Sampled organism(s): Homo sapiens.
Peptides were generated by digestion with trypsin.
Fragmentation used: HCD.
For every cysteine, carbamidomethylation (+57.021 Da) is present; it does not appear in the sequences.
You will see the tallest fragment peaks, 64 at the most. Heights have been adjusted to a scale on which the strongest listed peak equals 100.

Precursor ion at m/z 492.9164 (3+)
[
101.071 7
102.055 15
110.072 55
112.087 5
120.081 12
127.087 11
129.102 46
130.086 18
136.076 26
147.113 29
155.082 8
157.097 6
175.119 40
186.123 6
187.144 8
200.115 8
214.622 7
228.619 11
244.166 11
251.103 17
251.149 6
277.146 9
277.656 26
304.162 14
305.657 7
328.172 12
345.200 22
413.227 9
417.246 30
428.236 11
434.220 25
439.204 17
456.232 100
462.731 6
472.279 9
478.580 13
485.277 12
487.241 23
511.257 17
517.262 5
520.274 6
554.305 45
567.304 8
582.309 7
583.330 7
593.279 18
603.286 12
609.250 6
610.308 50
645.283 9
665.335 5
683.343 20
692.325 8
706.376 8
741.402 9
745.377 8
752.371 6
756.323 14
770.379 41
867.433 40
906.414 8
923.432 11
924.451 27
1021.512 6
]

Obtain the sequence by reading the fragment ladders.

The 3+ precursor ion, m/z 492.9164, has neutral mass 1475.727 Da.

Take water plus a proton (19.018) as the start and read the y series from the C-terminus:
y1 175.119: +156.101 = R
y2 304.162: +129.043 = E
y3 417.246: +113.084 = L/I
y4 554.305: +137.059 = H
y5 683.343: +129.038 = E
y6 770.379: +87.036 = S
y7 867.433: +97.054 = P
y8 924.451: +57.018 = G
y9 1021.512: +97.061 = P
The last y ion falls 455.22 short of MH+, which corresponds to a gap of unknown composition

b-ion series, N-terminus onward, starting at 1.007 (a proton):
b? 200.115: +199.108 = maybe A + Q; order not shown
b? 328.172: +128.057 = Q
b? 456.232: +128.060 = Q
b? 610.308: +154.076 = maybe G + P; order not shown
b? 923.432: +313.124 = a gap of unknown composition

These singly charged ions give only part of the sequence: [199.108]QQPGPSEHLER. Any L could be I.

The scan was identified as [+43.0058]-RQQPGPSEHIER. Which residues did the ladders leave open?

[+43.0058]-R accounts for the 199.108 gap (calc. 199.107).
Its calculated mass is 1475.723 Da, and the precursor gives 1475.727.

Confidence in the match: 0.99
Explained peaks: 456.232 b3, 110.072 immonium H, 610.308 b5, 554.305 y4, 770.379 y6, 867.433 y7, 175.119 y1, 417.246 y3, 924.451 y8, 277.656 y4++, 434.220 y7++, 487.241 precursor-NH3+++, 683.343 y5, 593.279 b5-NH3, 439.204 b3-NH3, 511.257 y9++, 102.055 immonium E, 304.162 y2, 328.172 b2, 923.432 b8, 428.236 a3, 228.619 b3++, 127.087 internal PG-CO, 277.146 b4++, 200.115 b1, 906.414 b8-NH3, 155.082 internal PG, 101.071 immonium Q, 305.657 b5++, 582.309 a5, 462.731 y8++, 251.149 internal HI, 752.371 y6-H2O, 1021.512 y9, 112.087 immonium R-NH3, 665.335 y5-H2O